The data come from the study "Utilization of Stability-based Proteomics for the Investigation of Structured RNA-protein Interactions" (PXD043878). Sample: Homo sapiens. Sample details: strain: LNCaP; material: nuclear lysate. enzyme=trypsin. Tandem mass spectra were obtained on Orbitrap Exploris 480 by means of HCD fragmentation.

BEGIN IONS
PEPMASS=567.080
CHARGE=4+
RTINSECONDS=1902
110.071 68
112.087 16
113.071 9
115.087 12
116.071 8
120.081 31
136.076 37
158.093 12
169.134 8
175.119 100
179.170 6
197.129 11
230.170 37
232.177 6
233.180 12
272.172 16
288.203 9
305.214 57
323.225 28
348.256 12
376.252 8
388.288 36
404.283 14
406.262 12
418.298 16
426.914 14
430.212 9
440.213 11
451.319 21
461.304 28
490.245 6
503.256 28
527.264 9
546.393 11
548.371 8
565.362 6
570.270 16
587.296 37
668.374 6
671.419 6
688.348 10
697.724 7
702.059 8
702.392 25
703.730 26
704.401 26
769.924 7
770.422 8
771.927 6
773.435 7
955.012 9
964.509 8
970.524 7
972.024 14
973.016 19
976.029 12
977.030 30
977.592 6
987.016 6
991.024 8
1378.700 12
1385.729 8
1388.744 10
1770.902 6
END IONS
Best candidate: [TMTpro]-LNRELSQK[TMTpro]TPPSMR, very likely
Mods: a TMTpro tag on the N-terminus and a TMTpro tag on K8
Formula: C85[13C]14H171N25[15N]4O28S
Theoretical neutral mass: 2264.2920 Da
Cleavages seen: 6 of 13
Stretches of unproven order: N2-L5, S6-K8, P11-M13
What each peak is: {"imm. R-NH3": 112.087, "y1-NH3": 158.093, "y1": 175.119, "cleaved tag": 305.214, "b1": 418.298, "y4": 490.245, "y5-NH3": 570.270, "y5": 587.296, "y9++": 668.374, "b3-NH3": 671.419, "y6": 688.348}